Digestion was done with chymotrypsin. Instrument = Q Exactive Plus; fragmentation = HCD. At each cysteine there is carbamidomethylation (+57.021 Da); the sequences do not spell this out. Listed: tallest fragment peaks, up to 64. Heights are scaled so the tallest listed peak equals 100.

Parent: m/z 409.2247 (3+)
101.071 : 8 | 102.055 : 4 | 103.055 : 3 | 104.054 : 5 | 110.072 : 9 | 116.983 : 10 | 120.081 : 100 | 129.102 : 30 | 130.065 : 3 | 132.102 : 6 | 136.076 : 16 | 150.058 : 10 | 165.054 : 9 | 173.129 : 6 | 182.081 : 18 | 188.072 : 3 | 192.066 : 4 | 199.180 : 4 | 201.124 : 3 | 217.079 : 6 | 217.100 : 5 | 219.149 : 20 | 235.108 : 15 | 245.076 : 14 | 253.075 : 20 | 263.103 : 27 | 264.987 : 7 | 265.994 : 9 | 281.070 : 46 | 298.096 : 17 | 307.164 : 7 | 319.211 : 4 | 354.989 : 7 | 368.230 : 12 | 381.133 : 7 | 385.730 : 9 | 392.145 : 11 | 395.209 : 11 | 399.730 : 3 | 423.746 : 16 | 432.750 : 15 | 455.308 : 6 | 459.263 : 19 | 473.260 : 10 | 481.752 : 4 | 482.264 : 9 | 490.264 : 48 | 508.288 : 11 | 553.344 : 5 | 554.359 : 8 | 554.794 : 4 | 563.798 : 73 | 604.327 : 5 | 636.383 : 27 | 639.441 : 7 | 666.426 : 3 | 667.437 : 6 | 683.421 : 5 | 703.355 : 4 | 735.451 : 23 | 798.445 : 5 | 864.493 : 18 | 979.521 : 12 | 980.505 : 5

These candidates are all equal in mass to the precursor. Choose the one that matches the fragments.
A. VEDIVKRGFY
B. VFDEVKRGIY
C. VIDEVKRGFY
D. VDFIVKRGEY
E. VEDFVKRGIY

The answer is B.

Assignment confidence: firm, 99%
Peaks accounted for: Imm-E = 102.055, Imm-F = 120.081, Imm-Y = 136.076, y1+ = 182.081, a2+ = 219.149, internal FD-CO = 235.108, internal DE = 245.076, internal FD = 263.103, y6++ = 368.230, internal FDE = 392.145, y7-H2O++ = 423.746, y7++ = 432.750, internal KRGI = 455.308, y8-NH3++ = 481.752, y8++ = 490.264, y4+ = 508.288, y9-H2O++ = 554.794, y9++ = 563.798, y5+ = 636.383, y6+ = 735.451, y7+ = 864.493, y8+ = 979.521